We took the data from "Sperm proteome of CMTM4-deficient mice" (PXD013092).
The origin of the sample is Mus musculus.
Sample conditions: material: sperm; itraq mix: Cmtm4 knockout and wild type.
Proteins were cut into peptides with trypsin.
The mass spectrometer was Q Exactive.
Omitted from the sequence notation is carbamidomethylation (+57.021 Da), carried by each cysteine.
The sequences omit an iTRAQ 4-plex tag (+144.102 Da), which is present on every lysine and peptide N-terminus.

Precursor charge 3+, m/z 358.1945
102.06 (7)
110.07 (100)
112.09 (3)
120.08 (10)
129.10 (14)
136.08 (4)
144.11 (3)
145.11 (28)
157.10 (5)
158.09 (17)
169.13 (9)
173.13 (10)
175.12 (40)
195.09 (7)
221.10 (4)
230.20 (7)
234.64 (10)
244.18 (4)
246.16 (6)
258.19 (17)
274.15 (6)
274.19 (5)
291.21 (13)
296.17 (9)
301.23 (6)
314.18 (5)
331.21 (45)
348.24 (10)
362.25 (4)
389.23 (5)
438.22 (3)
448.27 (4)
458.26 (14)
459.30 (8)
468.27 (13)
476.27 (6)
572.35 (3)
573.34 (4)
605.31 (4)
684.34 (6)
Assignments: y1+ +R at 175.12, y2+ +V at 274.19, y3+ +G at 331.21, y4+ +H at 468.27, y4++ at 234.64, y6+ +SE at 684.34, b1+ +L at 258.19, b2+ +M at 389.23, b3+ +S at 476.27, b4+ +E at 605.31, y1-NH3+ at 158.09, y3-NH3+ at 314.18, b3-H2O+ at 458.26, a1+ at 230.20, a3+ at 448.27, internal GV-CO at 129.10, internal GV at 157.10, internal HG at 195.09, Imm-E at 102.06, Imm-H at 110.07, Imm-R-NH3 at 112.09, tag ion at 145.11
Best hit: LMSEHGVR
How sure: 0.99
Chemical formula: C42[13C]3H77N14[15N]O13S
Bonds covered: 7 of 7
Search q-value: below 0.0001
Organism: Mus musculus
Precursor neutral mass: 1071.562 Da
Order not shown by the fragments: none